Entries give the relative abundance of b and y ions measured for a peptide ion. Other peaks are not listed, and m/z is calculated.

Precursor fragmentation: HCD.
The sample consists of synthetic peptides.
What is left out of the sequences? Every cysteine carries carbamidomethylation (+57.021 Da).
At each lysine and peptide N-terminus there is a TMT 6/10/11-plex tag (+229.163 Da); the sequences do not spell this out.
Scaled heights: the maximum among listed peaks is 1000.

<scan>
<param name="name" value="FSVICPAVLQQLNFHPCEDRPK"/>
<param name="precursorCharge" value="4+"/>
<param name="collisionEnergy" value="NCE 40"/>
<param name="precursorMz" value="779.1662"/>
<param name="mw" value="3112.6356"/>
<masses>315.22 372.73 376.28 377.24 464.27 473.33 563.34 565.79 629.43 634.32 676.42 707.86 744.46 764.88 821.42 836.45 873.50 885.45 933.51 949.48 1004.54 1006.02 1033.53 1103.61 1130.58 1216.70 1267.64 1414.71 1528.75</masses>
<heights>50 40 190 100 270 270 820 370 270 160 1000 70 100 100 110 830 30 30 70 40 380 30 70 140 790 40 140 40 50</heights>
<label>"y3++" "y4++" "y1" "b1" "b2" "y2" "b3" "y7++" "y3" "y8++" "b4" "y9++" "y4" "y10++" "y11++" "b5" "y5" "y12++" "b6" "y13++" "b7" "y14++" "y6" "b8" "y7" "b9" "y8" "y9" "y10"</label>
</scan>

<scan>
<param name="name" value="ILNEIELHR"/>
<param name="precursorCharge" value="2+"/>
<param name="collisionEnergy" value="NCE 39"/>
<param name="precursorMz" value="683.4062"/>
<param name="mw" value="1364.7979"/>
<masses>175.12 312.18 343.25 425.26 456.34 554.30 570.38 596.35 667.39 699.42 796.43 812.51 910.47 941.55 1023.56 1054.63 1191.69</masses>
<heights>1000 110 530 300 230 80 150 70 220 430 80 190 170 630 420 310 160</heights>
<label>"y1" "y2" "b1" "y3" "b2" "y4" "b3" "b8++" "y5" "b4" "y6" "b5" "y7" "b6" "y8" "b7" "b8"</label>
</scan>

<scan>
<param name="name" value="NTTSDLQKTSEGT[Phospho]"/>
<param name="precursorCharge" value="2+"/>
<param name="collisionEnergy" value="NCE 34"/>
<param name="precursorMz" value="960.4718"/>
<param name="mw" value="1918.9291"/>
<masses>344.21 445.26 546.31 633.34 673.89 724.41 748.37 767.93 832.45 860.96 861.45 931.43 1059.49 1172.58 1287.60 1374.64</masses>
<heights>1000 550 100 70 290 130 380 120 490 410 320 430 260 1000 190 760</heights>
<label>"b1" "b2" "b3" "b4" "b8++" "b9++" "b5" "b10++" "b11++" "b12++" "b6" "y6" "y7" "y8" "y9" "y10"</label>
</scan>